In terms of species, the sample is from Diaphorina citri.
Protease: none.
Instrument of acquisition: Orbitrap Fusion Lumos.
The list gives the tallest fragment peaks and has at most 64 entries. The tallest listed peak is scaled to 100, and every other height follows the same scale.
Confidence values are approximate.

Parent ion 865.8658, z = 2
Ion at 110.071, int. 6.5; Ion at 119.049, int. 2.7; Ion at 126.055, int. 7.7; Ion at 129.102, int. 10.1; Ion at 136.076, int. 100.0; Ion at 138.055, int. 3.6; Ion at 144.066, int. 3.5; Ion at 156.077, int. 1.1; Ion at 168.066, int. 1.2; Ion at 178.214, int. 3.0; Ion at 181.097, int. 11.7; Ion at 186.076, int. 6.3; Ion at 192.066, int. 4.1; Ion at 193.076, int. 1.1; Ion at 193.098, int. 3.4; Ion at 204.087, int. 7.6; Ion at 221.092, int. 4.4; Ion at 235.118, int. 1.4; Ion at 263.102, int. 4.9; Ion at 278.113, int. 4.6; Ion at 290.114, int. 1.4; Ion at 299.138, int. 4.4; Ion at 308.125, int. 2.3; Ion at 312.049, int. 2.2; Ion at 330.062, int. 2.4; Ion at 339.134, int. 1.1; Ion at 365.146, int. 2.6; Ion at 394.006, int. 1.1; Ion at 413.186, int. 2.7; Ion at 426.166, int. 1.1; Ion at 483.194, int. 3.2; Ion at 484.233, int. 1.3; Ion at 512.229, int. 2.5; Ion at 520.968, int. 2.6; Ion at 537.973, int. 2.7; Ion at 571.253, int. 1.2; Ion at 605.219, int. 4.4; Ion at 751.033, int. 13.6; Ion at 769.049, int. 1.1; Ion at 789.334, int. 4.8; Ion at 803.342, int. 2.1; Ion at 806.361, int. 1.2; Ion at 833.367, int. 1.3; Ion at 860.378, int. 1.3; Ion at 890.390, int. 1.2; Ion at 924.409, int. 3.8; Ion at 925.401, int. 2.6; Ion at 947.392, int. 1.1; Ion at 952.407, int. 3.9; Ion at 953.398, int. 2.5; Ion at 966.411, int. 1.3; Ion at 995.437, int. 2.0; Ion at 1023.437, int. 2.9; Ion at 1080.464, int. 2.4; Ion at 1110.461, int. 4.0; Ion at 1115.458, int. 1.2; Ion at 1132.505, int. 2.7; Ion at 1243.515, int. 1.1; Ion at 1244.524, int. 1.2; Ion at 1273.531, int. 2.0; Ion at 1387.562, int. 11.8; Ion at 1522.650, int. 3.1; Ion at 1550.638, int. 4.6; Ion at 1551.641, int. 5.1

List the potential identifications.
SGYGYAPHGGYYGGYY-[Amidated]
Certainty: confident

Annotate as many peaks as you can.
mz,ion
181.097,y1
1132.505,y10
308.125,b3
365.146,b4
833.367,b8
890.390,b9
947.392,b10
1110.461,b11
1273.531,b12
1387.562,b14
1550.638,b15
290.114,b3-H2O
1522.650,a15
193.098,int(GY-CO)
221.092,int(GY)
235.118,int(PH)
278.113,int(GYG)
512.229,int(PHGGY)
110.071,imm H
136.076,imm Y
1551.641,b15+i

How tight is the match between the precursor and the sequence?
Against the calculated m/z of 865.8653, the error is +0.5 ppm.

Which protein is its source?
RNA-binding protein 14-like (LOC103514029, A0A3Q0J847), residues 220 to 235 (not unique: other genes encoding it, 1).

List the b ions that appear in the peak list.
b3, b4, b8, b9, b10, b11, b12, b14 and b15.